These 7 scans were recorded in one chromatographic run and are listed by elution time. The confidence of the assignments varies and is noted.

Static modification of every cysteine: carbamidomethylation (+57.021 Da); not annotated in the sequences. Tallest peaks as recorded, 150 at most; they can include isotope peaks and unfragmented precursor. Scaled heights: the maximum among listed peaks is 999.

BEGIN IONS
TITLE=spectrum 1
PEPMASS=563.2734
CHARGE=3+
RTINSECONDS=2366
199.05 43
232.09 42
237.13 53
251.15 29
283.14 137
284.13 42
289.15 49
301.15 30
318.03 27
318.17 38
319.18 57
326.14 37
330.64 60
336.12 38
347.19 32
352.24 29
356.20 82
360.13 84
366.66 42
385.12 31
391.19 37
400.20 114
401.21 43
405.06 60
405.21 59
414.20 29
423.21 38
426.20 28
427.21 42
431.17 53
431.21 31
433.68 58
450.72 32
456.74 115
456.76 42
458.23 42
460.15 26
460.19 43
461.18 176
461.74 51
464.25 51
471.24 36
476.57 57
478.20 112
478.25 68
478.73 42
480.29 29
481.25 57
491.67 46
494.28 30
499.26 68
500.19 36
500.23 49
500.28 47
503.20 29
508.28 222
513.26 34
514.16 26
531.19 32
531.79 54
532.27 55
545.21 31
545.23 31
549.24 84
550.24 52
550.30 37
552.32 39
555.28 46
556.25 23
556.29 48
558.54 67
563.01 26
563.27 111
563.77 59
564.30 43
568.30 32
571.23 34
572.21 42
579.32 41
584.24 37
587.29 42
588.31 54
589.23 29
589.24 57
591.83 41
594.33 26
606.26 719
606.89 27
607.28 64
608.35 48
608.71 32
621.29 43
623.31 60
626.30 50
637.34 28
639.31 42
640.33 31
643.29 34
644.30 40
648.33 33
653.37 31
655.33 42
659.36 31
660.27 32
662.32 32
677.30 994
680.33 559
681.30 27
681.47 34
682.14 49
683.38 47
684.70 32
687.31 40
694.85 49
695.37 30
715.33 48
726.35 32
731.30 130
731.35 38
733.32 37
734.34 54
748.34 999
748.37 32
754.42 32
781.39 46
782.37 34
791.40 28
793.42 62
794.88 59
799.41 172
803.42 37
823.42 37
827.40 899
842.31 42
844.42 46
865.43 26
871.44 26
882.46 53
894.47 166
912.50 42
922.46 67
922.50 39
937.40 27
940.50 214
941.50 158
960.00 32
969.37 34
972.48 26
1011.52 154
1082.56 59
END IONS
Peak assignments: 318.17 y3 +NGK, 478.20 y4 +C, 549.24 y5 +A, 606.26 y6 +G, 677.30 y7 +A, 748.34 y8 +A, 431.21 y9^2+ +I, 508.28 b5, 680.33 b7 +GD, 827.40 b8 +F, 414.20 b8^2+, 940.50 b9 +I, 1011.52 b10 +A, 1082.56 b11 +A, 301.15 y3-NH3, 460.19 y4-H2O, 461.18 y4-NH3, 589.24 y6-NH3, 660.27 y7-NH3, 330.64 y7-NH3^2+, 731.30 y8-NH3, 662.32 b7-H2O, 405.21 b8-H2O^2+, 922.46 b9-H2O, 461.74 b9-H2O^2+, 734.34 b15-NH3^2+, 799.41 a8, 251.15 LH internal, 550.24 y5 isotope, 941.50 b9 isotope
Putative IDs:
1) GTLHVGDFIAAGACNGK (0.90)
Chemical formula: C72H114N22O23S

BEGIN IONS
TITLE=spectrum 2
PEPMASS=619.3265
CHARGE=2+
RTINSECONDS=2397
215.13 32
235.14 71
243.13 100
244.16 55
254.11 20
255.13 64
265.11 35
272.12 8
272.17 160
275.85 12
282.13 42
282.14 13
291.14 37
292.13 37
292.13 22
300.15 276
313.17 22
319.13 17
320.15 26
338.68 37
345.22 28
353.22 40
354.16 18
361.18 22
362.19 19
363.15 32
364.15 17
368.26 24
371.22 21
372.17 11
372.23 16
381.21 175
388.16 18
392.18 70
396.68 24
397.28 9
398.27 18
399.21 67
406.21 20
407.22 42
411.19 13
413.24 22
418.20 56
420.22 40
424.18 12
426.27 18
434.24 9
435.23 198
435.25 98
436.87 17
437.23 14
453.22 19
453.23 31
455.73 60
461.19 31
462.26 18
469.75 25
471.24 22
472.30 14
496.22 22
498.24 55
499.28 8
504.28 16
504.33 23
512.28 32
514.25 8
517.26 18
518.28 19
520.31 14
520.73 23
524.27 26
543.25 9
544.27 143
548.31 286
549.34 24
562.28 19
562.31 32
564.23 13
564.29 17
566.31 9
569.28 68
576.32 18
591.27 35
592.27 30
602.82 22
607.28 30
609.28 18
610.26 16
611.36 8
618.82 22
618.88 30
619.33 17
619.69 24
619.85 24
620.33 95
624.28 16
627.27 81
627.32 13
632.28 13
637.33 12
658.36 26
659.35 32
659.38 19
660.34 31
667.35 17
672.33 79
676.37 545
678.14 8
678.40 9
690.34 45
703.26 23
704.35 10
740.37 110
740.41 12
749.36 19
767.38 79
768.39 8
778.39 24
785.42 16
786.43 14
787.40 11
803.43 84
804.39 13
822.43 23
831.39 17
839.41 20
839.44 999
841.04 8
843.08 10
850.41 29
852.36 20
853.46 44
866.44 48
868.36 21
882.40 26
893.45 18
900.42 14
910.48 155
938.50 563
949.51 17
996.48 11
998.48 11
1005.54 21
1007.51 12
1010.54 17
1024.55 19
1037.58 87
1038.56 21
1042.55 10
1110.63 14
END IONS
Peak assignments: 272.17 y2 +PR, 435.23 y3 +Y, 548.31 y4 +I, 676.37 y5 +Q, 338.68 y5^2+, 839.44 y6 +Y, 420.22 y6^2+, 938.50 y7 +V, 469.75 y7^2+, 300.15 b3 +DAI, 399.21 b4 +V, 562.28 b5 +Y, 690.34 b6 +Q, 803.43 b7 +I, 418.20 y3-NH3, 659.35 y5-NH3, 282.14 b3-H2O, 381.21 b4-H2O, 544.27 b5-H2O, 672.33 b6-H2O, 785.42 b7-H2O, 619.33 prec^2+, 292.13 YQ internal, 504.28 IVYQ internal
Putative IDs:
1) DAIVYQIYPR (0.65)
2) DAVIYQIYPR (0.10)

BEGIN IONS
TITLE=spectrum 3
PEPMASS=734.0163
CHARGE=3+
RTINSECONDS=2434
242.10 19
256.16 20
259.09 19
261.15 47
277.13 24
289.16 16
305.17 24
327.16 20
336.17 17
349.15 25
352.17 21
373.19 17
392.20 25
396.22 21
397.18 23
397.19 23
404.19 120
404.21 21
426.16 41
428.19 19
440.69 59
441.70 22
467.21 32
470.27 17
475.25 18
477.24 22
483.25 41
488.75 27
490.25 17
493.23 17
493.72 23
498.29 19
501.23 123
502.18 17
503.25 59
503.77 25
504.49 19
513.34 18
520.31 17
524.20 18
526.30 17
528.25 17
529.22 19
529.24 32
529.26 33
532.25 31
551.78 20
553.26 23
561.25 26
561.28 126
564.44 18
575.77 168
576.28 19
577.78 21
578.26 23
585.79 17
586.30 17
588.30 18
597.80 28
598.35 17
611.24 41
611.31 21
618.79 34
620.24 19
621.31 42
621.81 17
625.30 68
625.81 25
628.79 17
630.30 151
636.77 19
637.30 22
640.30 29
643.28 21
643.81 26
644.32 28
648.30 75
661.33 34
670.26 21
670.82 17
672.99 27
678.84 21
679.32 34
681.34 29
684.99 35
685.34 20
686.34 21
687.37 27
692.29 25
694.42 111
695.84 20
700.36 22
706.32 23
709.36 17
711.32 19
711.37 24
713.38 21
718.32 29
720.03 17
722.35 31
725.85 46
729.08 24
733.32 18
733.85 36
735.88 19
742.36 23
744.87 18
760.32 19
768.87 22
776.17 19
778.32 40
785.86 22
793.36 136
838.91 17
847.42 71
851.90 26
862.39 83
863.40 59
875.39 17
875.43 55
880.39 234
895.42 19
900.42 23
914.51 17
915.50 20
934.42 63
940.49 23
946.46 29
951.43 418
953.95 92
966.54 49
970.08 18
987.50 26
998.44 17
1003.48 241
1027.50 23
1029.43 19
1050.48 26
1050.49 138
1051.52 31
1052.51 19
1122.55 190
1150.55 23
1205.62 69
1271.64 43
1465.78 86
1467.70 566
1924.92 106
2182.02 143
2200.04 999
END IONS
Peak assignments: 261.15 y3 +GGK, 392.20 y4 +M, 529.26 y5 +H, 630.30 y6 +T, 793.36 y7 +Y, 397.19 y7^2+, 880.39 y8 +S, 440.69 y8^2+, 951.43 y9 +A, 1050.49 y10 +V, 684.99 y19^3+, 946.46 b8, 1003.48 b9 +G, 1150.55 b10 +F, 575.77 b10^2+, 625.30 b11^2+ +V, 862.39 y8-H2O, 934.42 y9-NH3, 467.21 y9-H2O^2+, 618.79 y12-H2O^2+, 686.34 b6-NH3, 493.23 b9-H2O^2+, 493.72 b9-NH3^2+, 695.84 b13-NH3^2+, 1122.55 a10, 2200.04 prec, 501.23 KEEN internal, 576.28 b10^2+ isotope, 625.81 b11^2+ isotope, 863.40 y8-H2O isotope
Putative IDs:
1) FAQVKEENGFVASYTHMGGK (0.99)
Chemical formula: C98H146N26O30S
Another precursor seems to contribute: DFYQGYPVLTHK/2 at m/z 734.36, with 426.16 b3, 611.24 b5, 694.42 y6, 914.51 y8, 1205.62 y10

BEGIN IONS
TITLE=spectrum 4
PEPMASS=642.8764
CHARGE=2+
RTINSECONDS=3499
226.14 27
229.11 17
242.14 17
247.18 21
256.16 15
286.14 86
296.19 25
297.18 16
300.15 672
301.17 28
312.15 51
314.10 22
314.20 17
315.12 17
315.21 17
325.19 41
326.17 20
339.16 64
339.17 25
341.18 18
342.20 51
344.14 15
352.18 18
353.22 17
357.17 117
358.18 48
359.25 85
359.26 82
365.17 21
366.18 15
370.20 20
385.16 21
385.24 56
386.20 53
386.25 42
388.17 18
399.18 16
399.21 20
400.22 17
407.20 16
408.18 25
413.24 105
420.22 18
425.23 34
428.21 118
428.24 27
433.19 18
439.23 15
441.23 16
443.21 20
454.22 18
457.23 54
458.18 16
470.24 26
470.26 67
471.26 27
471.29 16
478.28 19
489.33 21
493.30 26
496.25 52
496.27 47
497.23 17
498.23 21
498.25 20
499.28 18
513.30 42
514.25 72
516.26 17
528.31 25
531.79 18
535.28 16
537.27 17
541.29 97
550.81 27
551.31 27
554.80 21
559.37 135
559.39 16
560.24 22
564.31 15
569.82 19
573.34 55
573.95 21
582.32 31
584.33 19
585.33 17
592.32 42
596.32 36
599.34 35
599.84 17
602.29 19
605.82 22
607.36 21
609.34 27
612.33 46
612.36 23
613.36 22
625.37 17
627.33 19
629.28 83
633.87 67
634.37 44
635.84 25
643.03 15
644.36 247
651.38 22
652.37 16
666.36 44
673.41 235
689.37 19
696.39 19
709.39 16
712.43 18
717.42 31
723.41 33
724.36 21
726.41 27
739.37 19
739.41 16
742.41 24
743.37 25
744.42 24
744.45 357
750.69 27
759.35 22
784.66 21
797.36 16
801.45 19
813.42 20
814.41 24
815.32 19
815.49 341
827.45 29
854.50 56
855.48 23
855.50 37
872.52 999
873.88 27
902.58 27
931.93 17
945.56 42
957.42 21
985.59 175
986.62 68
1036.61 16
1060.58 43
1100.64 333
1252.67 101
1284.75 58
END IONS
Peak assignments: 359.26 y3 +LVK, 559.37 y5 +SL, 673.41 y6 +N, 744.45 y7 +A, 815.49 y8 +A, 872.52 y9 +G, 985.59 y10 +L, 493.30 y10^2+, 1100.64 y11 +D, 550.81 y11^2+, 607.36 y12^2+ +I, 300.15 b3 +AID, 413.24 b4 +L, 470.26 b5 +G, 541.29 b6 +A, 612.33 b7 +A, 854.50 y9-H2O, 855.48 y9-NH3, 428.24 y9-NH3^2+, 513.30 a6, 584.33 a7, 633.87 prec-H2O^2+, 286.14 DLG internal, 314.20 SLL internal, 342.20 IDL internal, 357.17 DLGA internal, 386.20 ANSL internal, 471.26 b5 isotope, 551.31 y11^2+ isotope, 634.37 prec-H2O^2+ isotope, 855.50 y9-H2O isotope
Putative IDs:
1) AIDLGAANSLLVK (0.99)
Chemical formula: C57H101N15O18

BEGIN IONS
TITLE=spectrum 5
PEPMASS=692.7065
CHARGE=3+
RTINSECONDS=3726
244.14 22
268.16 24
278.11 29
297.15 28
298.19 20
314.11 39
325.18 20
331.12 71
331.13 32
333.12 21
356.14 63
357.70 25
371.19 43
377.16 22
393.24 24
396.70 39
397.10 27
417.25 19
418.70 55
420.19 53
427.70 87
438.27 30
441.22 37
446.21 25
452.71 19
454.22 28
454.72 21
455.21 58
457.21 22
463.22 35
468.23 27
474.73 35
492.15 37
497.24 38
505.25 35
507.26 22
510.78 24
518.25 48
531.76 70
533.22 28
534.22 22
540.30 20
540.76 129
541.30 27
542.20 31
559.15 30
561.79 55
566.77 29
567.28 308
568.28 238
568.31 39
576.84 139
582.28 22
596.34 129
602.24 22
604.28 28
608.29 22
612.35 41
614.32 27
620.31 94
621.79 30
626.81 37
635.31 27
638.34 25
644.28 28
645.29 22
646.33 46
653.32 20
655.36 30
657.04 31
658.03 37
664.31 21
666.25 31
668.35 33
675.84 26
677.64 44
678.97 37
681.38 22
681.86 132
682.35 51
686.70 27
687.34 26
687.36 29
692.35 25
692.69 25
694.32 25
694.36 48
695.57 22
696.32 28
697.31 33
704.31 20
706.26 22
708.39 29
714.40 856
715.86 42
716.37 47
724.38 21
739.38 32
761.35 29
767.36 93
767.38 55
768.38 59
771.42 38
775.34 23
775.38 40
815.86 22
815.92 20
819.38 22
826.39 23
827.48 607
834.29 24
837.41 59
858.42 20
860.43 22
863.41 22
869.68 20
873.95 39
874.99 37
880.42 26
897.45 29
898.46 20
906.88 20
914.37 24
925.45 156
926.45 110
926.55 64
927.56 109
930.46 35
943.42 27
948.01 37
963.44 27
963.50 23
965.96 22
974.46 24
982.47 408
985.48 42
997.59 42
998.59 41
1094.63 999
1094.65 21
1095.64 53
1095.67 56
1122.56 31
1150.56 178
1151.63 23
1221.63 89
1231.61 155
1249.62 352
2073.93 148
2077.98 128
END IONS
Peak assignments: 714.40 y6, 357.70 y6^2+, 827.48 y7 +L, 926.55 y8 +V, 997.59 y9 +A, 1094.63 y10 +P, 655.36 y13^2+ +SAG, 244.14 b2 +SR, 620.31 b5 +VYN, 767.38 b6 +F, 427.70 b7^2+ +S, 925.45 b8 +A, 463.22 b8^2+, 982.47 b9 +G, 1150.56 b11 +PA, 1249.62 b12 +V, 681.86 b13^2+ +L, 418.70 b7-H2O^2+, 454.22 b8-H2O^2+, 531.76 b10-NH3^2+, 566.77 b11-H2O^2+, 567.28 b11-NH3^2+, 1231.61 b12-H2O, 739.38 a6, 897.45 a8, 1122.56 a11, 1221.63 a12, 686.70 prec-H2O^3+, 268.16 PAV internal, 278.11 YN internal, 297.15 AGPA internal, 356.14 PEE internal, 455.21 PEEV internal, 926.45 b8 isotope, 998.59 y9 isotope, 1095.64 y10 isotope
Putative IDs:
1) SRVYNFSAGPAVLPEEVLK (0.90)
Chemical formula: C95H150N24O28

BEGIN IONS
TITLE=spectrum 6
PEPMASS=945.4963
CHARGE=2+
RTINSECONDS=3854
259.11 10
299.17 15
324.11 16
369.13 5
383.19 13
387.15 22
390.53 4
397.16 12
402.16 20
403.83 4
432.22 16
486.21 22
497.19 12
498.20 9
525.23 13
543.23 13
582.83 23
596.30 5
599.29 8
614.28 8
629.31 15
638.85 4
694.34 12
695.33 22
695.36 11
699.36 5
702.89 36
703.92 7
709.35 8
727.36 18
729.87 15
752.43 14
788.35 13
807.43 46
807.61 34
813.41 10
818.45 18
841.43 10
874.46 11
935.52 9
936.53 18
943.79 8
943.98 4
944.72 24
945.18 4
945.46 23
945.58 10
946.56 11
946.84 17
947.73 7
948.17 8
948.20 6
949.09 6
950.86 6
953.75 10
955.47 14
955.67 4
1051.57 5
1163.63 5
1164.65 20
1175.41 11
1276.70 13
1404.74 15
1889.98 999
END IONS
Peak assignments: 432.22 y3 +QER, 694.34 y5 +YV, 807.43 y6 +I, 935.52 y7 +K, 1163.63 y9 +ID, 1276.70 y10 +L, 638.85 y10^2+, 702.89 y12^2+ +GA, 752.43 y13^2+ +V, 874.46 y15^2+ +DE, 387.15 b4, 486.21 b5 +V, 543.23 b6 +G, 614.28 b7 +A, 727.36 b8 +L, 955.47 b10 +ID, 369.13 b4-H2O, 525.23 b6-H2O, 709.35 b8-H2O, 699.36 a8, 1889.98 prec
Putative IDs:
1) AADEVGALIDKIYVQER (0.99)
Chemical formula: C83H136N22O28

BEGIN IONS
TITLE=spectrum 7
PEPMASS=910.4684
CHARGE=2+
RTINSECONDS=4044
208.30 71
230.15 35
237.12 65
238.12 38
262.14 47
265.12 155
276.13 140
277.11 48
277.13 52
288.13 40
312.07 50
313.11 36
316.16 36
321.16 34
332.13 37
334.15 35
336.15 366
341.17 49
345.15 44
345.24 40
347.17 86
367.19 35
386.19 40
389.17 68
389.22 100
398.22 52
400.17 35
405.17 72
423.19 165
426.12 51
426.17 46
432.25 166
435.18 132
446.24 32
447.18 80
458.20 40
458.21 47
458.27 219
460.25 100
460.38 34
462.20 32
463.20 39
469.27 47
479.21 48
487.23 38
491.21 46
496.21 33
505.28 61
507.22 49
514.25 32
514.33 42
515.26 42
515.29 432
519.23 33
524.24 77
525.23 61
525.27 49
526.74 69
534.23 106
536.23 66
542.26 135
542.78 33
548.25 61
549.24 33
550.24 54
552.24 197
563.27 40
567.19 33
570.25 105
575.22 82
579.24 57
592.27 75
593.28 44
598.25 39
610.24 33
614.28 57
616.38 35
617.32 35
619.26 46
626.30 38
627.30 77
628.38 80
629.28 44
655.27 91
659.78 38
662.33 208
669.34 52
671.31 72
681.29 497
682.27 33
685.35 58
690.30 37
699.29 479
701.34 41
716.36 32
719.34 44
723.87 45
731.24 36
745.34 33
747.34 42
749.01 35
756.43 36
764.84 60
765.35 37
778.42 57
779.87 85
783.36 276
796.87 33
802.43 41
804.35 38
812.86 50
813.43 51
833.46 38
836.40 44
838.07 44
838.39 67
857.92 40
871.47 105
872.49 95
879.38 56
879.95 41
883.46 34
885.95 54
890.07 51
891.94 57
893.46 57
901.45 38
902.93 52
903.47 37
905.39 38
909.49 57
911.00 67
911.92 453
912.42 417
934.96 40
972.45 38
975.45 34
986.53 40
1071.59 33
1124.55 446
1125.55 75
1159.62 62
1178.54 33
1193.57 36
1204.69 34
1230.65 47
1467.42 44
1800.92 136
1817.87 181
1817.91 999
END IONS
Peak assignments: 458.27 y4, 515.29 y5 +G, 628.38 y6 +I, 756.43 y7 +Q, 871.47 y8 +D, 1071.59 y10 +SL, 716.36 y14^2+, 276.13 b3 +FGA, 389.22 b4 +I, 460.25 b5 +A, 662.33 b7 +MA, 836.40 b9 +SS, 901.45 prec-H2O^2+
Putative IDs:
1) FGAIAMASSLDQIGPVSR (0.90)
Chemical formula: C79H130N22O25S

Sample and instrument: The proteins were cleaved with trypsin.